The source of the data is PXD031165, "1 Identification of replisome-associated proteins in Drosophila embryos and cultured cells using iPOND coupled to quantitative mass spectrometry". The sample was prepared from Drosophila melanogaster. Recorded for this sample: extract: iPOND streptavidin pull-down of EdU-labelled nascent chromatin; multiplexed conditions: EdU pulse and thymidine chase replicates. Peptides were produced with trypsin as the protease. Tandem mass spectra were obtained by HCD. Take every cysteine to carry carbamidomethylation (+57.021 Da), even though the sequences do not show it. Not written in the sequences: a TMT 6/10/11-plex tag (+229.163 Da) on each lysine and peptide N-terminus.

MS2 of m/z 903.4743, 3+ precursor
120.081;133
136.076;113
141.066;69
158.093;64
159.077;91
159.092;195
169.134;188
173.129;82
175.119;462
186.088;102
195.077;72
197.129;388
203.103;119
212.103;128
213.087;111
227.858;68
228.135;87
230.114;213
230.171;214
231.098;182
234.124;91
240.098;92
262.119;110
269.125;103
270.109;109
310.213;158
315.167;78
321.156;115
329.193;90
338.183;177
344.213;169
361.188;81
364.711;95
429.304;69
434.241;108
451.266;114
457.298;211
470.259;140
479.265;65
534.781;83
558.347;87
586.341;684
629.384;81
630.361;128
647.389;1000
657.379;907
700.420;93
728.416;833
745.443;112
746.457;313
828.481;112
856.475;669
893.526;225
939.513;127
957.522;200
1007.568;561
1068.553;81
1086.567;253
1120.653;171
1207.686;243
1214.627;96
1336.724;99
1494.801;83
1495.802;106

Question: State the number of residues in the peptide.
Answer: Length: 22 residues.

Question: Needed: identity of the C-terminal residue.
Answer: Arginine (R).

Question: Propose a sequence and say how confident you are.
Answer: NLEAAQTEQGTESINFVPVIYR, 99%

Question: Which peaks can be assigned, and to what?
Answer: 120.081 Imm-F | 136.076 Imm-Y | 141.066 int. GT-H2O | 158.093 y1-NH3 | 159.077 int. GT | 169.134 int. VP-CO | 175.119 y1 | 186.088 int. QG | 197.129 int. VP | 203.103 int. TE-CO | 212.103 int. QT-H2O | 213.087 int. TE-H2O | 228.135 int. IN | 230.114 int. QT | 230.171 tag ion | 231.098 int. TE | 234.124 int. NF-CO | 262.119 int. NF | 310.213 int. PVI | 315.167 int. SIN | 321.156 y2-NH3 | 338.183 y2 | 344.213 b1 | 361.188 int. NFV | 429.304 a2 | 434.241 y3-NH3 | 451.266 y3 | 457.298 b2 | 558.347 a3 | 586.341 b3 | 629.384 a4 | 630.361 y5-NH3 | 647.389 y5 | 657.379 b4 | 700.420 a5 | 728.416 b5 | 746.457 y6 | 828.481 a6 | 856.475 b6 | 893.526 y7 | 939.513 b7-H2O | 957.522 b7 | 1007.568 y8 | 1068.553 b8-H2O | 1086.567 b8 | 1120.653 y9 | 1207.686 y10 | 1214.627 b9 | 1336.724 y11 | 1494.801 y13 | 1495.802 y13 13C

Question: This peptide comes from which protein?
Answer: AFG3 like matrix AAA peptidase subunit 2, isoform A (Afg3l2, Q8T4G5), residues 242 to 263.

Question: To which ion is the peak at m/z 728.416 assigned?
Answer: Ion: b5. m/z: 728.416. Corresponds to the first 5 residues (NLEAA), charge 1+.